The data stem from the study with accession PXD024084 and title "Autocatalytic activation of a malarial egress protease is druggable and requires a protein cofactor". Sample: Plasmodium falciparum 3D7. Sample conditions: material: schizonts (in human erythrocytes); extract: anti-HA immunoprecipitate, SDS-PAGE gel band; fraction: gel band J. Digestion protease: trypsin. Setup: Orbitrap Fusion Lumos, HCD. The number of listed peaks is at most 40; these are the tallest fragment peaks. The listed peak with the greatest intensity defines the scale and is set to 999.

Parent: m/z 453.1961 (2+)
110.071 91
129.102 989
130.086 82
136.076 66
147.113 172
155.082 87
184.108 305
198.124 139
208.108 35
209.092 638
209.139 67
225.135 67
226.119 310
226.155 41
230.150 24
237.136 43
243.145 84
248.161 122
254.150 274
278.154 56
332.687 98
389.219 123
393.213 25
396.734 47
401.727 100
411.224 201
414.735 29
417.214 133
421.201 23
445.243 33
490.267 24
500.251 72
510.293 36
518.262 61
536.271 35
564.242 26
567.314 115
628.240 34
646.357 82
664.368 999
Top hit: HVM(ox)EDMK, 45%
Precursor neutral mass: 904.378 Da
Ions assigned: 147.113 (y1+); 278.154 (y2+); 237.136 (b2+); 628.240 (b5+); 129.102 (y1-H2O+); 130.086 (y1-NH3+); 564.242 (b5-CH4SO+); 209.139 (a2+); 421.201 (p-CH4SO++); 110.071 (H immonium)